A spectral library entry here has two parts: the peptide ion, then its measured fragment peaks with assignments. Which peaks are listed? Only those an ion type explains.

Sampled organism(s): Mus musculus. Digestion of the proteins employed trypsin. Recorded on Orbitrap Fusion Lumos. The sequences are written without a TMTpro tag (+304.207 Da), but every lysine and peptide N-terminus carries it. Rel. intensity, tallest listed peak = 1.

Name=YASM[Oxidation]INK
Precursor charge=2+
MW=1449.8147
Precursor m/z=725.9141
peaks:
[305.213,0.518] (whole tag)
[440.282,0.671] (a1)
[451.318,0.522] (y1)
[468.276,1.000] (b1)
[511.319,0.088] (a2)
[539.313,0.618] (b2)
[565.361,0.804] (y2)
[598.350,0.170] (a3)
[626.345,0.430] (b3)
[678.445,0.397] (y3)
[709.382,0.394] (b4-CH4SO)
[761.481,0.280] (y4-CH4SO)
[773.379,0.244] (b4)
[822.466,0.316] (b5-CH4SO)
[825.478,0.063] (y4)
[848.512,0.448] (y5-CH4SO)
[886.462,0.168] (b5)
[912.510,0.178] (y5)
[919.549,0.547] (y6-CH4SO)
[936.507,0.283] (b6-CH4SO)
[983.546,0.210] (y6)
[1000.509,0.128] (b6)
Assignment confidence: 0.99

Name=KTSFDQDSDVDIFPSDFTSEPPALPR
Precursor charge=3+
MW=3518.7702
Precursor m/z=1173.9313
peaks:
[120.080,0.063] (Imm-F)
[175.119,0.157] (y1)
[255.144,0.069] (y2-NH3)
[272.172,0.108] (y2)
[300.119,0.127] (internal PSD)
[305.214,0.057] (whole tag)
[379.234,0.142] (internal PPAL)
[553.343,0.067] (y5)
[633.373,0.161] (y6-NH3)
[650.399,1.000] (y6)
[737.513,0.092] (b1)
[915.458,0.101] (b11-NH3++)
[967.520,0.168] (y9)
[972.007,0.069] (b12-NH3++)
[1114.589,0.260] (y10)
[1187.692,0.329] (b5)
[1316.647,0.099] (y12)
[1413.700,0.651] (y13)
[1430.778,0.285] (b7)
[1543.746,0.063] (y14-NH3)
[1560.764,0.213] (y14)
[1632.834,0.318] (b9)
[1846.927,0.604] (b11)
[1960.010,0.081] (b12)
Assignment confidence: 0.99